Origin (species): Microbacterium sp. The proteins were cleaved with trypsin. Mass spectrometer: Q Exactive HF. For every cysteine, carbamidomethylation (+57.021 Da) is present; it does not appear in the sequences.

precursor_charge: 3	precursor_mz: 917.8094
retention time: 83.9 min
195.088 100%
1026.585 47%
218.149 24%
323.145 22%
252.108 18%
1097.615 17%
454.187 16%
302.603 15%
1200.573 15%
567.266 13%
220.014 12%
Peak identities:
ion	m/z
y2 +AK	218.149
y11	1026.585
y12 +A	1097.615
b2 +GH	195.088
b3 +G	252.108
b4 +A	323.145
b5 +M	454.187
b6 +I	567.266
Assignment: GHGAMIAAEFVDPETKAPNAALTAAVAK
Certainty: good
Alternatives: none
Precursor mass error: +0.1 ppm
Share of listed intensity explained: 86%
Bonds covered: 8 of 27
Source protein: 4-aminobutyrate aminotransferase (gabT, A0A4Y4B4Y3)
Protein positions: 380-407